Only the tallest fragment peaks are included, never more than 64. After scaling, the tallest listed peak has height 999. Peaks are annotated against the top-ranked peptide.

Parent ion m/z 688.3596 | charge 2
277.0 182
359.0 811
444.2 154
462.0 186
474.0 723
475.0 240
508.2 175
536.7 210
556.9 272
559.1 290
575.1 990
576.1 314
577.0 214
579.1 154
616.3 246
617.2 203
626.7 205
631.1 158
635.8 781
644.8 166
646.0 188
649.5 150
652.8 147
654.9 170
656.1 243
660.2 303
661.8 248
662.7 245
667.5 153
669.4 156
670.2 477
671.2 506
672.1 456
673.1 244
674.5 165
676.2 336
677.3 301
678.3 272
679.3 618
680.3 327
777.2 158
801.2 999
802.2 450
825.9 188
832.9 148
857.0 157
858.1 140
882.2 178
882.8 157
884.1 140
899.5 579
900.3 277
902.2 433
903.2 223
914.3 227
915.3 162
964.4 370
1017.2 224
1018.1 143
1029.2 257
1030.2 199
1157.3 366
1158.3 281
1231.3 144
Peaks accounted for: 359.0 y3 +PDK, 474.0 y4 +D, 801.2 y7 +ILT, 914.3 y8 +L, 1029.2 y9 +D, 1157.3 y11 +GA, 579.1 y11^2, 652.8 y12^2 +F, 462.0 b5, 902.2 b9, 1017.2 b10 +D, 575.1 y5 or b6, 679.3 parent-18^2, 475.0 y4 13C, 802.2 y7 13C, 903.2 b9 13C, 915.3 y8 13C, 1018.1 b10 13C, 1030.2 y9 13C, 1158.3 y11 13C
Candidate peptides: {"AFGADLILTDPDK": 0.99}
Matched intensity: 41%
Bond coverage: 7 of 12
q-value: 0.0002
Neutral mass: 1374.705 Da
Order not fixed by the main ion series: G3-A4, I7-T9, P11-K13

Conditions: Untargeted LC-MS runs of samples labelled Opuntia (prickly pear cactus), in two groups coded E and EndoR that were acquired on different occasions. Protein digestion was performed with trypsin. The peptide ions were fragmented by CID. Fragment tolerance: 0.5 m/z.